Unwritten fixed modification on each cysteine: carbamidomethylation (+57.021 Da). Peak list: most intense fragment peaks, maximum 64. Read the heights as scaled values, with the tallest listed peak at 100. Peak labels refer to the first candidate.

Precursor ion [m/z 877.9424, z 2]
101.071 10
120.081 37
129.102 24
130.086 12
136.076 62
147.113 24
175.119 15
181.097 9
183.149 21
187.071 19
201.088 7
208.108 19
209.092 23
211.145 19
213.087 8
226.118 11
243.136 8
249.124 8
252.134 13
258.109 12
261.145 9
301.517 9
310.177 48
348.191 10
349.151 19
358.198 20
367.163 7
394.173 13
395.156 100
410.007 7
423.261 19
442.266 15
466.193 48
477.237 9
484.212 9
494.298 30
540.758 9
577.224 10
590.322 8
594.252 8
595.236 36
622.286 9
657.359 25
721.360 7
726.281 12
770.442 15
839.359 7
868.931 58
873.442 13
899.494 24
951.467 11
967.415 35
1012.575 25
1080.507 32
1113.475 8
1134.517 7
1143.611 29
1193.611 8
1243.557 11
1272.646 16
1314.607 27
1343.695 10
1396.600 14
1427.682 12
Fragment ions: b4-NH3 = 395.156 | imm Y = 136.076 | precursor-H2O++ = 868.931 | b5-NH3 = 466.193 | y2 = 310.177 | b6-NH3 = 595.236 | b9-H2O = 967.415 | b10-H2O = 1080.507 | y4 = 494.298 | y9 = 1143.611 | b12-H2O = 1314.607 | y8 = 1012.575 | y5 = 657.359 | y1 = 147.113 | y7 = 899.494 | y1-H2O = 129.102 | b2-NH3 = 209.092 | int AD = 187.071 | y3 = 423.261 | b2-H2O = 208.108 | y10 = 1272.646 | y6 = 770.442 | b4-H2O = 394.173 | b13-H2O = 1427.682 | y1-NH3 = 130.086 | int ADA = 258.109 | b7-NH3 = 726.281 | b11-H2O = 1243.557 | b2 = 226.118 | y11 = 1343.695 | int IYA = 348.191 | a1 = 101.071 | int EIYA = 477.237 | b6-H2O = 594.252 | int LE = 243.136 | b8-NH3 = 839.359 | int AE = 201.088 | y12-NH3++ = 721.360
ID: QPADAEMLEIYALYK (probable)
Mods: none; Formula: C80H123N17O25S; Theoretical neutral mass: 1753.8597 Da; Error: +6.0 ppm; Intensity explained: 74%; Backbone bonds with an ion: 12 of 14; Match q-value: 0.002; Source protein: ACB domain-containing protein (DPMN_064346, A0A9D4CDN6); Residues: 18-32; Measured neutral mass: 1753.870 Da; Termini: one end was not made by the enzyme; Order not shown by the fragments: Q1-P2, A3-D4

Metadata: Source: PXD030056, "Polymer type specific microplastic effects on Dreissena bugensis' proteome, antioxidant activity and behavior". The sample was taken from Dreissena rostriformis bugensis. The sample: material: digestive gland. Digest: trypsin. Recorded on Q Exactive HF-X.